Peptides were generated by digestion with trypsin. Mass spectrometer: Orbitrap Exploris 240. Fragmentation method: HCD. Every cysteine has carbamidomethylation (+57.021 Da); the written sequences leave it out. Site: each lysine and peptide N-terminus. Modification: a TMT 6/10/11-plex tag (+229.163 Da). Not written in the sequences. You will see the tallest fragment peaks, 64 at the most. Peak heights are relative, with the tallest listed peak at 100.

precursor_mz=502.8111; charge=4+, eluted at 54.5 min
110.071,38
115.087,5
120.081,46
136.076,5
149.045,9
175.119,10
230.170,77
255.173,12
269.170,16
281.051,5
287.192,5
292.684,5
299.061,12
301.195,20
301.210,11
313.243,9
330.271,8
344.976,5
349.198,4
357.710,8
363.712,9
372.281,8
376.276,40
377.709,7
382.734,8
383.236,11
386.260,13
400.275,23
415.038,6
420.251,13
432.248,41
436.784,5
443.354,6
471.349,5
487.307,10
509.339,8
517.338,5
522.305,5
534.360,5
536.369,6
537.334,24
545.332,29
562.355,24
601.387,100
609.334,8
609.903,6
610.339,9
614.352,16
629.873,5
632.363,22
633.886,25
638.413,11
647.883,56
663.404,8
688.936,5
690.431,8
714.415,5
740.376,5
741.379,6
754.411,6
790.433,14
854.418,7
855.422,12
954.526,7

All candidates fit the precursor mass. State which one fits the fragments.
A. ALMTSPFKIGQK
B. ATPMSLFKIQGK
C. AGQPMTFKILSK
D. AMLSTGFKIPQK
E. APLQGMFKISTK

D; AMLSTGFKIPQK.

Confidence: firm
Peaks accounted for:
| m/z | ion |
|---|---|
| 376.276 | y1 |
| 601.387 | y3 |
| 301.195 | y3^2+ |
| 536.369 | y5^2+ |
| 609.903 | y6^2+ |
| 638.413 | y7^2+ |
| 688.936 | y8^2+ |
| 301.210 | b1 |
| 432.248 | b2 |
| 545.332 | b3 |
| 632.363 | b4 |
| 790.433 | b6 |
| 647.883 | b8^2+ |
| 487.307 | y2-NH3 |
| 292.684 | y3-NH3^2+ |
| 614.352 | b4-H2O |
| 517.338 | a3 |
| 443.354 | internal KI-CO |
| 471.349 | internal KI |
| 562.355 | internal GFK |
| 663.404 | internal TGFK |
| 120.081 | immonium F |
| 230.170 | cleaved tag |
Another precursor seems to contribute: GLHLNMSFISR (3+), giving y1 175.119, b2 400.275, y4 522.305, b3 537.334, y5 609.334, y6 740.376, y7 854.418